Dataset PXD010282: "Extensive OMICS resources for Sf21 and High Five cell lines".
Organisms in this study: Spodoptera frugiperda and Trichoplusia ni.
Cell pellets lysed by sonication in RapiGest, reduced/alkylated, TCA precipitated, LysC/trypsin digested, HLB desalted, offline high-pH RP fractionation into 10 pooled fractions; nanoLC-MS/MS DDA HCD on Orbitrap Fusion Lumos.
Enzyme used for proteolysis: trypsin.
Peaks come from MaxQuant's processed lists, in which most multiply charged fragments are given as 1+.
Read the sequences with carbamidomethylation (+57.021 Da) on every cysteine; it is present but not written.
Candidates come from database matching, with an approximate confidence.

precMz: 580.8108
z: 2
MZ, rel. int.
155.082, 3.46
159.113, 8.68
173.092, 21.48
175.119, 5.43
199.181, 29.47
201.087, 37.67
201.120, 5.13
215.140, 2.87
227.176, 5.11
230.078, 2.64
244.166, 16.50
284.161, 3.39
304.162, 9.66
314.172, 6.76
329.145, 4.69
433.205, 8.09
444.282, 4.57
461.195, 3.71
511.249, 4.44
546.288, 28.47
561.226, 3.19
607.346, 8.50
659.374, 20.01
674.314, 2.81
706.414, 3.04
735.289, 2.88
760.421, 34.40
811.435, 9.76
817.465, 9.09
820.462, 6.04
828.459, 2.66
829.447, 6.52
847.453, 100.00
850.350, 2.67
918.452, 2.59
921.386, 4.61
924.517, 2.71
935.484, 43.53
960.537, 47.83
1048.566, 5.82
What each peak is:
a2	173.092
y1	175.119
IL-CO internal	199.181
b2	201.087
TI internal	215.140
IL internal	227.176
y2	304.162
b3	314.172
y3	433.205
y4	546.288
y5	659.374
y6	760.421
y7-H2O	829.447
y7	847.453
y8	960.537
Interpretation: AEISTILEER (0.99)
PTMs: none | Chemical formula: C49H85N13O19 | Theoretical neutral mass: 1159.6085 Da | Mass error: -1.2 ppm | Intensity explained: 69% | Bonds covered: 8 of 9 | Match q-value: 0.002 | Precursor neutral mass: 1159.607 Da | Order not fixed by the main ion series: A1-E2